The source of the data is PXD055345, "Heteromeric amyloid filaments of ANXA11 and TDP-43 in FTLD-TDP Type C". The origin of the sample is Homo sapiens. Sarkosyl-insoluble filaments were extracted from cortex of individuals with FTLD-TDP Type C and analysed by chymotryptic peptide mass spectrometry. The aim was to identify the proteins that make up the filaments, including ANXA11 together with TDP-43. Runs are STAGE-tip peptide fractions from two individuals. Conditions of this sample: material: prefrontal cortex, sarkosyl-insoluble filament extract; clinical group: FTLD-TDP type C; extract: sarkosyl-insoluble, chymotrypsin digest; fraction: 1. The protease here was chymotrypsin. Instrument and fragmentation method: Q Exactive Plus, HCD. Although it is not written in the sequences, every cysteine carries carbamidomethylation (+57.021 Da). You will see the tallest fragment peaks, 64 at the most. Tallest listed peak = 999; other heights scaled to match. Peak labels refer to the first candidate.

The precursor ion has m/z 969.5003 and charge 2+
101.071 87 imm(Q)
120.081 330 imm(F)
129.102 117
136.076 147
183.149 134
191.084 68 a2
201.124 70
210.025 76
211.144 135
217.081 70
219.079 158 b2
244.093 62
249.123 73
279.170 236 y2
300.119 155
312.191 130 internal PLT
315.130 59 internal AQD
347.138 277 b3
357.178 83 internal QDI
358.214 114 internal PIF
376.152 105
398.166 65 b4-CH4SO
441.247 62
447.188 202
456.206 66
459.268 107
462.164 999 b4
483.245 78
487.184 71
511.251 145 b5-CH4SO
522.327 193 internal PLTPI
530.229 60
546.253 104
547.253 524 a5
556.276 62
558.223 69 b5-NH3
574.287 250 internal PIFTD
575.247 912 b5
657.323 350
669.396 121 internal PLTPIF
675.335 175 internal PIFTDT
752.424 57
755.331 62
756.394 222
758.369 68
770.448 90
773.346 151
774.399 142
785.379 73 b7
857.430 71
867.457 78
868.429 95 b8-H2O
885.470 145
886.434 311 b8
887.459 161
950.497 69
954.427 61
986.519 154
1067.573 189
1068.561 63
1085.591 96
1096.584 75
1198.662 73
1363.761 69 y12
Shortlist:
- M(+15.99)AQDIPLTPIFTDTVIF [almost certain, 99%]
Calculated mass: 1936.9856 Da
Intensity explained: 56%
Observed mass: 1936.986 Da
Order not shown by the fragments: M1-A2, P6-L7, P9-V15, I16-F17